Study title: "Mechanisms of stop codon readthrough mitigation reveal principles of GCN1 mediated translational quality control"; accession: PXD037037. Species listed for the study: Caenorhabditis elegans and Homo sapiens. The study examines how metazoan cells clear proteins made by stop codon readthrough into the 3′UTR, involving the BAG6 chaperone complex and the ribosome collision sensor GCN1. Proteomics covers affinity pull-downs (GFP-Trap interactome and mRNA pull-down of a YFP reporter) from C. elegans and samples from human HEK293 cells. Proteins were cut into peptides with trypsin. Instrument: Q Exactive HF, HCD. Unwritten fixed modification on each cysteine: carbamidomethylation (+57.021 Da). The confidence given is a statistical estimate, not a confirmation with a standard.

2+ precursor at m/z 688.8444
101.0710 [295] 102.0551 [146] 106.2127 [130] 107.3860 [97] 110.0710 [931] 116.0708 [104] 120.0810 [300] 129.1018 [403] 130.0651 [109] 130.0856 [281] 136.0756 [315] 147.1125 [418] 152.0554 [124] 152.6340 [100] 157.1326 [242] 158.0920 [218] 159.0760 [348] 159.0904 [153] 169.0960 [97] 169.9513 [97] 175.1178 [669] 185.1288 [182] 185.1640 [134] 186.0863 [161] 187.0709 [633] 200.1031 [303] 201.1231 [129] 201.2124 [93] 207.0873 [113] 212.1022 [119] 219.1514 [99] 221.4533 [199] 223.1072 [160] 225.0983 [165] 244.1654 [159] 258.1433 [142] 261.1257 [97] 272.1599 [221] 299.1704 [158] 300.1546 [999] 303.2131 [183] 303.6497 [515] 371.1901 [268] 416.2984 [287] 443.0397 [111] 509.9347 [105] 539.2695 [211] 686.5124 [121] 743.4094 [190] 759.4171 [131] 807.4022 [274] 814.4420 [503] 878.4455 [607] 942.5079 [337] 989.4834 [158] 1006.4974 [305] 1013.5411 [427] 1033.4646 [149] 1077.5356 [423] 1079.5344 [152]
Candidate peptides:
* DAIAQAEM[Oxidation]DLKR, confident, 99%
PTMs: oxidation on M8
Calculated monoisotopic mass: 1375.6766 Da
Mass error: -1.7 ppm
Matched intensity: 46%
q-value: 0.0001
Source protein: Calcium uniporter protein, mitochondrial (MCU, Q8NE86)
Protein's organism: Homo sapiens
Measured neutral mass: 1375.674 Da
Peaks accounted for: 175.1178 = y1, 303.2131 = y2, 416.2984 = y3, 807.4022 = y6, 878.4455 = y7, 1006.4974 = y8, 1077.5356 = y9, 539.2695 = y9 2+, 187.0709 = b2, 300.1546 = b3, 371.1901 = b4, 158.0920 = y1-NH3, 814.4420 = y7-CH4SO, 1013.5411 = y9-CH4SO, 159.0760 = a2, 272.1599 = a3, 101.0710 = imm(Q), 102.0551 = imm(E)